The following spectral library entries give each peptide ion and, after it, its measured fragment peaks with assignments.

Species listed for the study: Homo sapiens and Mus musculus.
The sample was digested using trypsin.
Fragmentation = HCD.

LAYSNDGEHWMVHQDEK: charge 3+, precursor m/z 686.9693
110.072; I=269 = imm. H,
119.049; I=56,
129.102; I=150 = y1-H2O,
130.086; I=80 = y1-NH3,
133.043; I=39,
136.076; I=1000 = imm. Y,
147.113; I=97 = y1,
157.134; I=604 = a2,
185.128; I=311 = b2,
199.181; I=52,
207.113; I=104,
223.107; I=81 = int YS-CO,
240.135; I=45,
251.103; I=73 = int YS,
258.145; I=177 = y2-H2O,
266.125; I=58 = int HQ,
276.155; I=206 = y2,
381.151; I=62 = int HQD,
391.182; I=126 = y3,
501.231; I=52 = y4-H2O,
502.215; I=80 = y4-NH3,
510.198; I=36 = int HQDE,
519.241; I=112 = y4,
612.237; I=38,
640.230; I=42,
656.299; I=242 = y5,
737.358; I=50 = y6-H2O,
740.308; I=38,
755.368; I=102 = y6,
797.345; I=64,
803.292; I=37,
856.352; I=65 = y14(2+),
856.866; I=40,
886.407; I=116 = y7,
900.425; I=41,
937.898; I=36 = y15(2+),
1072.488; I=126 = y8,
1120.422; I=44,
1209.552; I=48 = y9,
1219.497; I=43
Estimated confidence: high, 99%